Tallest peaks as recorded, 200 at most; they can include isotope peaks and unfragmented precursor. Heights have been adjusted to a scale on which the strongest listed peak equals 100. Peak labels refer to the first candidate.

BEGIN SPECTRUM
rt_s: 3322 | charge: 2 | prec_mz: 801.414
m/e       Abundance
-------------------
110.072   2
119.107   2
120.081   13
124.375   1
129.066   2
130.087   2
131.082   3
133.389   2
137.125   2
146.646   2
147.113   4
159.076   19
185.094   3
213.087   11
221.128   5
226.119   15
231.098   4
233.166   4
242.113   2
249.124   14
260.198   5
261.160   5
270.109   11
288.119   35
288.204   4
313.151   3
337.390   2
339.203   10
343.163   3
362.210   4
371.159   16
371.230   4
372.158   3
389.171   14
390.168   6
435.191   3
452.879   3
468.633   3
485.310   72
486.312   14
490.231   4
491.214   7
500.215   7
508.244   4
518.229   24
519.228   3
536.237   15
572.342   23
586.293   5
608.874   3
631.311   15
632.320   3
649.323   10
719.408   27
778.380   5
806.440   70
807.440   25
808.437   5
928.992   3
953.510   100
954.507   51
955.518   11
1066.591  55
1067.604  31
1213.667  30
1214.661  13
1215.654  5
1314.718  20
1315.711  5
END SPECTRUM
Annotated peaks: y1 +K (147.113) | y2 +L (260.198) | y4 +PQ (485.310) | y5 +S (572.342) | y6 +F (719.408) | y7 +S (806.440) | y8 +F (953.510) | y9 +L (1066.591) | y10 +F (1213.667) | y11 +T (1314.718) | b2 +TG (159.076) | b3 +E (288.119) | b4 +T (389.171) | b5 +F (536.237) | b6 +L (649.323) | y1-NH3 (130.087) | y3-NH3 (371.230) | b3-H2O (270.109) | b4-H2O (371.159) | b5-H2O (518.229) | b6-H2O (631.311) | b7-H2O (778.380) | a2 (131.082) | a5 (508.244) | int. SP (185.094) | int. ET-H2O (213.087) | int. TF-CO (221.128) | int. PQ (226.119) | int. ET (231.098) | int. FL-CO (233.166) | int. TF (249.124) | int. FL (261.160) | int. SPQ (313.151) | int. PQL (339.203) | int. TFL (362.210) | int. GETF (435.191) | imm. F (120.081) | y4 isotope (486.312) | b5-H2O isotope (519.228) | b6-H2O isotope (632.320) | y7 isotope (807.440) | y7 2nd isotope (808.437) | y8 isotope (954.507) | y8 2nd isotope (955.518) | y9 isotope (1067.604) | y10 isotope (1214.661) | y10 2nd isotope (1215.654) | y11 isotope (1315.711)
Assignment: TGETFLFSFSPQLK [high, 99%]
Mods: none
Chemical formula: C76H112N16O22
Calculated mass: 1600.8137 Da
Bond coverage: 11 of 13
Protein: TLD domain-containing protein 2 (TLDC2, A0PJX2)
Precursor neutral mass: 1600.813 Da
Residues whose order the peaks leave open: T1-G2, P11-Q12

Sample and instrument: Species: Homo sapiens. Fragmentation type: HCD.